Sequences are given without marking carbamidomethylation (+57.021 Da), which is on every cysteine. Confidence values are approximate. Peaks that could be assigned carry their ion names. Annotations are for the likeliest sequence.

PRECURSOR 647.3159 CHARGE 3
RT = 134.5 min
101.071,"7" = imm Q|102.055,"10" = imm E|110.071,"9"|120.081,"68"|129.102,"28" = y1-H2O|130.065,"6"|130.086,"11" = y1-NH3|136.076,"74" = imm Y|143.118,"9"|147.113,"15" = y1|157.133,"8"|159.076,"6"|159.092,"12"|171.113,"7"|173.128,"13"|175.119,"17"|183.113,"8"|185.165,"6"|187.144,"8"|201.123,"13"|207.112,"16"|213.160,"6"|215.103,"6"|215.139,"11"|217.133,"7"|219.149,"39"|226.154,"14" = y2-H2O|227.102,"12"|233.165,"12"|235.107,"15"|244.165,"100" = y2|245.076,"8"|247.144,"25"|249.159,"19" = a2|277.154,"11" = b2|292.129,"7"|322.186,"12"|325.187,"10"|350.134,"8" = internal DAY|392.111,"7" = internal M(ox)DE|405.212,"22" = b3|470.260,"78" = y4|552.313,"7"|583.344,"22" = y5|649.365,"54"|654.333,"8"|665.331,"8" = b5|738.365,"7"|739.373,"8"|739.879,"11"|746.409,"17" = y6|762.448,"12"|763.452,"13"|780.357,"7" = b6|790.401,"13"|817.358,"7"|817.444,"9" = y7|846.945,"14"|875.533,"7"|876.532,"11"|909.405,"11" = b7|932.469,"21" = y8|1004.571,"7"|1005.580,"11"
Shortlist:
* IYQLM(ox)DEVDAYIPEPK	very strong
Mods: oxidation on M5
Molecular formula: C88H134N18O29S
Monoisotopic mass: 1938.9285 Da
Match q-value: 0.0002

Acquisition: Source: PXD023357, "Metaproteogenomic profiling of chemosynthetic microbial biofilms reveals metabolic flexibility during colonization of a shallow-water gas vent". Conditions of this sample: organism: microbial mat metagenome (Epsilon- and Gammaproteobacteria); material: filamentous microbial biofilm; setting: shallow-water marine gas vent, about 3 m depth; extract: total protein, Laemmli buffer and urea, in-gel trypsin digest; method: label-free nanoLC-MS/MS, C18, Q Exactive HF, data-dependent acquisition. Digest: trypsin.